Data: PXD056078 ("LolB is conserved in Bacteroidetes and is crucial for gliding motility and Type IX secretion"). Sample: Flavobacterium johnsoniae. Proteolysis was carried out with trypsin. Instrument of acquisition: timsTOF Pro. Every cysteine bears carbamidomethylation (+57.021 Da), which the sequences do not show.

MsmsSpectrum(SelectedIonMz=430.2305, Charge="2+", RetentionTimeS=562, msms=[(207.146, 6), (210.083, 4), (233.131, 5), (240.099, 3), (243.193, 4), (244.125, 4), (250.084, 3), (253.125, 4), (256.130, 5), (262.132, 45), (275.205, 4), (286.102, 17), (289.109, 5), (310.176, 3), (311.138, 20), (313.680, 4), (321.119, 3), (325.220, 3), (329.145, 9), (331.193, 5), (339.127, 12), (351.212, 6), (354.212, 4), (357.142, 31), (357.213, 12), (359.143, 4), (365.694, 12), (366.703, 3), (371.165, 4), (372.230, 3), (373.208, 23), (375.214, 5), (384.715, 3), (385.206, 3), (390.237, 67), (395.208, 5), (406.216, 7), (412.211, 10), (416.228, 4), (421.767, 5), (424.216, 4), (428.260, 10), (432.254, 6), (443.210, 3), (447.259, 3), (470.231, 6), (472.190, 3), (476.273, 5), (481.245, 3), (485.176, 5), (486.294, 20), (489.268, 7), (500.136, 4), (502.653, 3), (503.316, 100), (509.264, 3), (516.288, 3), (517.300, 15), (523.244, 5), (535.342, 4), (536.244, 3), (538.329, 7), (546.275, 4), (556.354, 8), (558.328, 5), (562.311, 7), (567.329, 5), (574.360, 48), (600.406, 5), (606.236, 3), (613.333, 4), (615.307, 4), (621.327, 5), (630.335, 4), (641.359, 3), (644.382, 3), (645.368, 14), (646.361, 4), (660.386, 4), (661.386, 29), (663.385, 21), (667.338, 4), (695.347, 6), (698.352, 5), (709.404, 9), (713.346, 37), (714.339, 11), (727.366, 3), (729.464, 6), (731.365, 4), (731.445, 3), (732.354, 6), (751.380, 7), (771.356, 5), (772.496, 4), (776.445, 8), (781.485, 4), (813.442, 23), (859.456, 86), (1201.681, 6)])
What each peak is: y3 390.237, y4 503.316, y5 574.360, y6 661.386, y6++ 331.193, b3 286.102, b4 357.142, b5 470.231, b7 713.346, y2-H2O 244.125, y3-H2O 372.230, y3-NH3 373.208, y4-NH3 486.294, y5-H2O 556.354, b4-H2O 339.127, b7-H2O 695.347, a4 329.145, parent 859.456, int. IKD 357.213
Peptide matches:
- [Gln->pyro-Glu]-QSSAIKDK (prob. 0.99)
Molecular formula: C36H62N10O14
Calculated monoisotopic mass: 858.4447 Da
Cleavages seen: 5 of 7
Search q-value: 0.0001
From protein: Glycine C-acetyltransferase (SAMN05444388_105165, A0A1M5NXX2)
Residues: 300-307
Species: Flavobacterium johnsoniae